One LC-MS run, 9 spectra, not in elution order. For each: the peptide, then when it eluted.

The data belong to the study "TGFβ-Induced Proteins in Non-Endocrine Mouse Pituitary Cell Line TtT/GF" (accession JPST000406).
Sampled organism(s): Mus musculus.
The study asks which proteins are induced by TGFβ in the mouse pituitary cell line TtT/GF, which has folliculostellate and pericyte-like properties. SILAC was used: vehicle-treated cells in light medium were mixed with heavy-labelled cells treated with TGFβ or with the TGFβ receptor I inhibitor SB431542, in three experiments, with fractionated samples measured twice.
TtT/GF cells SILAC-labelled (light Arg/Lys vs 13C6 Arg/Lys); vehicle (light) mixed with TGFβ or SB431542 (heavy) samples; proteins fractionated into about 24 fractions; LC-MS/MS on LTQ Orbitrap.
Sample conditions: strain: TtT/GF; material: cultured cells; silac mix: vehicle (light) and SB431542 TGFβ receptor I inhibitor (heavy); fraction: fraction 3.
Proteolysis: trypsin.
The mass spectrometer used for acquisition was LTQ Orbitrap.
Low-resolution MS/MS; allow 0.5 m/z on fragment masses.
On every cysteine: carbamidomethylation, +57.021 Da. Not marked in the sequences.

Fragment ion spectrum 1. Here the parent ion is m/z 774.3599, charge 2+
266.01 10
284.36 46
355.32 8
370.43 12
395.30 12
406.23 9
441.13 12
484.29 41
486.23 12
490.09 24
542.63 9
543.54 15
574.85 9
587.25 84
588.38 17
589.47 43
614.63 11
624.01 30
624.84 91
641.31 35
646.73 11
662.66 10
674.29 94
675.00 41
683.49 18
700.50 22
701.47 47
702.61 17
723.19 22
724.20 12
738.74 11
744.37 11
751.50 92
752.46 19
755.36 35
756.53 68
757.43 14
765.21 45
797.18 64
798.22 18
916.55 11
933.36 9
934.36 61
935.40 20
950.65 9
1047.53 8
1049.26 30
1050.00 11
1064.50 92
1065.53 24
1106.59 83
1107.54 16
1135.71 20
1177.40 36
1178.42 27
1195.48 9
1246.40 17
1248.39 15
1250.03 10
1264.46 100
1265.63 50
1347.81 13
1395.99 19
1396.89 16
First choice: AEVAAGDHPTDAEMK(+6.02)
Estimated confidence: near certain
Explained peaks: 1264.46 is b13; 674.29 is y13++; 1064.50 is b11; 751.50 is b8; 624.84 is y12++; 1106.59 is y10; 797.18 is y7; 934.36 is y8; 1265.63 is b13 isotope; 284.36 is y2; 765.21 is prec-H2O++; 589.47 is y11++; 484.29 is y4; 1177.40 is y11; 1049.26 is y9; 1178.42 is y11 isotope; 1065.53 is b11 isotope; 700.50 is y6; 935.40 is y8 isotope; 752.46 is b8 isotope; 798.22 is y7 isotope; 1246.40 is b13-H2O; 1107.54 is y10 isotope; 1248.39 is y12; 1347.81 is y13; 738.74 is y14++; 266.01 is y2-H2O
RT (min): 40.5

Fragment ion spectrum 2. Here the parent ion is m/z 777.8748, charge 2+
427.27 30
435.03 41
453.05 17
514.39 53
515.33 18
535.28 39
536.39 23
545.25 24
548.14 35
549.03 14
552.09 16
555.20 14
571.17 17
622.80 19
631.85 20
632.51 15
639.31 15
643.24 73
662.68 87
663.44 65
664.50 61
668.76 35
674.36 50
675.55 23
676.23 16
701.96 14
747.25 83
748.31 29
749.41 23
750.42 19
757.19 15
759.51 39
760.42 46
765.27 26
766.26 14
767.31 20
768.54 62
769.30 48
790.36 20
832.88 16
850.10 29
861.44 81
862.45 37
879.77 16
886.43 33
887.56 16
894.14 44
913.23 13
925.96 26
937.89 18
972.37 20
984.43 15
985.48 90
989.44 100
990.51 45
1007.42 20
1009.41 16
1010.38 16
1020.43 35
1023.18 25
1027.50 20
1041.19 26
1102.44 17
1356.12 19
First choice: EYCIQAFESFVR(+6.02)
Estimated confidence: near certain
Explained peaks: 989.44 is y8; 861.44 is y7; 643.24 is y5; 768.54 is prec-H2O++; 514.39 is y4; 990.51 is y8 isotope; 435.03 is b3-H2O; 862.45 is y7 isotope; 548.14 is b4-H2O; 427.27 is y3; 765.27 is b6; 790.36 is y6; 631.85 is y10++; 515.33 is y4 isotope; 453.05 is b3; 1102.44 is y9; 552.09 is y9++; 676.23 is b5-H2O; 549.03 is b4-H2O isotope; 766.26 is b6 isotope
RT (min): 84.0

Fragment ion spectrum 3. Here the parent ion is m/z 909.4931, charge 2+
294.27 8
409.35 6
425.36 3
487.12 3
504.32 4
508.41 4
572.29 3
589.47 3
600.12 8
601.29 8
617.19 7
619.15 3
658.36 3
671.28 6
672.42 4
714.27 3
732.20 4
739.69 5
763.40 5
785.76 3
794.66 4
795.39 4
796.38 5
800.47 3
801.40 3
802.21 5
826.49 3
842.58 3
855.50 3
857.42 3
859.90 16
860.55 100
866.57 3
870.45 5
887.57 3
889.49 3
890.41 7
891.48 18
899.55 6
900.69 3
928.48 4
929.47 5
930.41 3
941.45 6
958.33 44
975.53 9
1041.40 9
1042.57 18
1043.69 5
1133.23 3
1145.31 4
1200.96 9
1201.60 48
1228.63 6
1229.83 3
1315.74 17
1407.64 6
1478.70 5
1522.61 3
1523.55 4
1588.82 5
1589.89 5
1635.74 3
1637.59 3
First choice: LLIYNPEDPPGSEVLR(+6.02)
Estimated confidence: near certain
Explained peaks: 860.55 is y8; 1201.60 is y11; 958.33 is b8; 1315.74 is y12; 975.53 is y9; 601.29 is y11++; 294.27 is y2; 617.19 is b5; 1407.64 is b13-H2O; 941.45 is b8-NH3; 1478.70 is y13; 796.38 is y14++; 763.40 is y7; 504.32 is y4-H2O; 589.47 is a5; 714.27 is b6; 826.49 is b7-NH3; 842.58 is y8-H2O; 658.36 is y12++
RT (min): 75.0

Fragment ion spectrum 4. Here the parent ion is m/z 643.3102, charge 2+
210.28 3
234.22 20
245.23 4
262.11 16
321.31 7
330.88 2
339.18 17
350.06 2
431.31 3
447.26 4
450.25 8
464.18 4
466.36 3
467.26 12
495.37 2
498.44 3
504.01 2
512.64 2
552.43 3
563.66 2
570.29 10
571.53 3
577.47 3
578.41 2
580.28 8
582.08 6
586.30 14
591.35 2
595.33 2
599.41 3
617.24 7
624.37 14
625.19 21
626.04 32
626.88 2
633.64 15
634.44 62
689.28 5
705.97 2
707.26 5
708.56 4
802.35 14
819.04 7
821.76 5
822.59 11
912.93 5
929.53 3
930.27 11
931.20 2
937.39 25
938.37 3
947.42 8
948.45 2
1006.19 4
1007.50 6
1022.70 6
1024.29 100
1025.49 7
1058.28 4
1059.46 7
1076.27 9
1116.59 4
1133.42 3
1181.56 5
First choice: NFSDNQLQEGK(+6.02)
Estimated confidence: near certain
Explained peaks: 1024.29 is y9; 634.44 is prec-H2O++; 937.39 is y8; 234.22 is a2; 339.18 is y3; 262.11 is b2; 586.30 is y10++; 802.35 is b7-NH3; 467.26 is y4; 822.59 is y7; 930.27 is b8-NH3; 450.25 is y4-NH3; 947.42 is b8; 580.28 is y5; 1025.49 is y9 isotope; 1059.46 is b9-NH3; 1007.50 is y9-NH3; 689.28 is b6-NH3; 464.18 is b4; 447.26 is b4-NH3; 1133.42 is b10; 938.37 is y8 isotope; 948.45 is b8 isotope; 931.20 is b8-NH3 isotope
RT (min): 42.5

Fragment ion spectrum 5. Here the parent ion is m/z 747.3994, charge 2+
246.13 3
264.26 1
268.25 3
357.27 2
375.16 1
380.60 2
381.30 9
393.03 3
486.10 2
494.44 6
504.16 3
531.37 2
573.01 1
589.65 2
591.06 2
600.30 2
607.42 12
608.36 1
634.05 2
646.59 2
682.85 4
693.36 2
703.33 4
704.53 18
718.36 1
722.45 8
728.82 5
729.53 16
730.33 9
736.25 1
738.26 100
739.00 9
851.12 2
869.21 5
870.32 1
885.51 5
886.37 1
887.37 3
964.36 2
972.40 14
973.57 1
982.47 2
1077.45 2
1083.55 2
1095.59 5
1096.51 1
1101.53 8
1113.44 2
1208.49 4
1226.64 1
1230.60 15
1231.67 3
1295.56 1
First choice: EK(+6.02)EESYDLILSR(+6.02)
Estimated confidence: near certain
Explained peaks: 738.26 is prec-H2O++; 704.53 is y6-H2O; 1230.60 is y10; 972.40 is y8; 607.42 is y5; 381.30 is y3; 722.45 is y6; 1101.53 is y9; 885.51 is y7; 1095.59 is b9-H2O; 869.21 is b7-H2O; 682.85 is y11++; 1208.49 is b10-H2O; 887.37 is b7; 1231.67 is y10 isotope; 268.25 is y2; 504.16 is b4-H2O; 246.13 is b2-H2O; 393.03 is b3; 982.47 is b8-H2O; 1113.44 is b9; 973.57 is y8 isotope; 608.36 is y5 isotope; 1226.64 is b10; 886.37 is y7 isotope
RT (min): 51.3

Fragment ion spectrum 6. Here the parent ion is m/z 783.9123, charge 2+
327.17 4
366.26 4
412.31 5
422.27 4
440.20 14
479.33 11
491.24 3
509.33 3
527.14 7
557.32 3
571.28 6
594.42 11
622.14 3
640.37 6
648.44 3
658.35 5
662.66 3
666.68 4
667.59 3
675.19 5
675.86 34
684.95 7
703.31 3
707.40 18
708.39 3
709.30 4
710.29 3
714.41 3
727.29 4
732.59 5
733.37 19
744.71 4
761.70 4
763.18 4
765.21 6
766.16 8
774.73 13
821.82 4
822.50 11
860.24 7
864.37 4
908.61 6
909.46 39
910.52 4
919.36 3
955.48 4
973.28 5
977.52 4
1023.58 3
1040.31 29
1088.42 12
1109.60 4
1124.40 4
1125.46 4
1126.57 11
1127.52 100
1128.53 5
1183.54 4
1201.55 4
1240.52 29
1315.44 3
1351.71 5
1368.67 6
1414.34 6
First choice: TPQISMSDIDLNVK(+6.02)
Estimated confidence: near certain
Explained peaks: 1127.52 is y10; 909.46 is y8; 675.86 is y12-H2O++; 1240.52 is y11; 1040.31 is y9; 733.37 is y13++; 707.40 is y6; 440.20 is b4; 774.73 is prec-H2O++; 1088.42 is b10; 822.50 is y7; 479.33 is y4; 594.42 is y5; 860.24 is b8; 684.95 is y12++; 527.14 is b5; 640.37 is b6-H2O; 1368.67 is y12; 1128.53 is y10 isotope; 658.35 is b6; 1351.71 is y12-NH3; 973.28 is b9; 727.29 is b7-H2O; 366.26 is y3; 1201.55 is b11; 327.17 is b3; 955.48 is b9-H2O; 1183.54 is b11-H2O; 422.27 is b4-H2O; 910.52 is y8 isotope; 1109.60 is y10-H2O; 1315.44 is b12; 708.39 is y6 isotope; 509.33 is b5-H2O
RT (min): 71.2

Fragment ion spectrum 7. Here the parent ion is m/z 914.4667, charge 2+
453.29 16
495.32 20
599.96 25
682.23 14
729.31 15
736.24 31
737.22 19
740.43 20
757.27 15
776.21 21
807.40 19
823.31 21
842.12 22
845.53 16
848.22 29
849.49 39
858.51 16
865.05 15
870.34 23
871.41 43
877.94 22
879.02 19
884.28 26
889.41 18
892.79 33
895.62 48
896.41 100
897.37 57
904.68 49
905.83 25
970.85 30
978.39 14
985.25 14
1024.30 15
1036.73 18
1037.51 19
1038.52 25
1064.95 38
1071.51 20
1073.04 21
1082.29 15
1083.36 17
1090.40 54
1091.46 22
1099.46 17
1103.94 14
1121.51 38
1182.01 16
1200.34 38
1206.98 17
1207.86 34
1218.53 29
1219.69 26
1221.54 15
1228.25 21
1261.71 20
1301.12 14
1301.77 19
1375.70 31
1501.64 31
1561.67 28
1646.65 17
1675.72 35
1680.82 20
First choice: NVISLTENVEEFWNK(+6.02)
Estimated confidence: near certain
Explained peaks: 871.41 is b8; 1200.34 is y9; 1675.72 is b14; 1375.70 is b12; 1501.64 is y12; 1561.67 is b13; 1071.51 is y8; 740.43 is b7-NH3; 1301.77 is y10; 1099.46 is b10; 453.29 is y3; 858.51 is y6; 729.31 is y5; 757.27 is b7
RT (min): 94.6

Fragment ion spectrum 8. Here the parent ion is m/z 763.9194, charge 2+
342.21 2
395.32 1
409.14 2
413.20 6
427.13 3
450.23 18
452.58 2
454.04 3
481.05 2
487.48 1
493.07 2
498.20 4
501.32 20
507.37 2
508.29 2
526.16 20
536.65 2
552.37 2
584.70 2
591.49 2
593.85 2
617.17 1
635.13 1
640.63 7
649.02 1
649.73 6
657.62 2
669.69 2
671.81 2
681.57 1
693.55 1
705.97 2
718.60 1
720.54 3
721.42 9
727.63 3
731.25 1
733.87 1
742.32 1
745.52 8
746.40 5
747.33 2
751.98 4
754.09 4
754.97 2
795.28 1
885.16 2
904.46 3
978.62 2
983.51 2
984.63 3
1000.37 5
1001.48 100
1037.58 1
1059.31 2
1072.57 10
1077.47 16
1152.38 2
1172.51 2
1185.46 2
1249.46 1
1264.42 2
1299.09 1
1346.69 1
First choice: VEILAPPNGSVPGDR(+6.02)
Estimated confidence: near certain
Explained peaks: 1001.48 is y10; 501.32 is y10++; 526.16 is b5; 450.23 is y4; 1077.47 is b11; 1072.57 is y11; 498.20 is a5; 720.54 is b7; 904.46 is y9; 983.51 is y10-H2O
RT (min): 56.2

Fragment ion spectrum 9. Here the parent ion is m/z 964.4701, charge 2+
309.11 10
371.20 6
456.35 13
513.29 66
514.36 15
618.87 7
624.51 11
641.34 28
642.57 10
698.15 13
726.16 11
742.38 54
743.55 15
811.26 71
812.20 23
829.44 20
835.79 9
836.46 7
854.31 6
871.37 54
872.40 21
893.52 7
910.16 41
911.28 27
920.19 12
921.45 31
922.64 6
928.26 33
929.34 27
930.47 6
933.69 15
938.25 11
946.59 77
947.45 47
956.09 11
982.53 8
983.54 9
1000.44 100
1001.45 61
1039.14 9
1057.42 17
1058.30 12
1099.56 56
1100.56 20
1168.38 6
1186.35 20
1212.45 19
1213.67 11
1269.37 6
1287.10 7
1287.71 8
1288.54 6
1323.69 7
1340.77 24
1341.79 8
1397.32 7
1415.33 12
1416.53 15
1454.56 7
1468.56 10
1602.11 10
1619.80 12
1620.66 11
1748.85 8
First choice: EQMAQQLVEETQGFQR(+6.02)
Estimated confidence: near certain
Explained peaks: 1000.44 is y8; 811.26 is b7-H2O; 513.29 is y4; 1001.45 is y8 isotope; 1099.56 is y9; 871.37 is y7; 742.38 is y6; 928.26 is b8; 641.34 is y5; 1340.77 is y11; 812.20 is b7-H2O isotope; 872.40 is y7 isotope; 1100.56 is y9 isotope; 829.44 is b7; 1057.42 is b9; 514.36 is y4 isotope; 743.55 is y6 isotope; 456.35 is y3; 698.15 is b6-H2O; 1058.30 is b9 isotope; 1619.80 is b14; 1620.66 is b14 isotope; 309.11 is y2; 1287.71 is b11; 1341.79 is y11 isotope; 982.53 is y8-H2O; 1323.69 is y11-NH3; 1454.56 is b13-H2O; 371.20 is b3-H2O; 1288.54 is b11 isotope; 1168.38 is b10-H2O; 854.31 is y7-NH3
RT (min): 69.8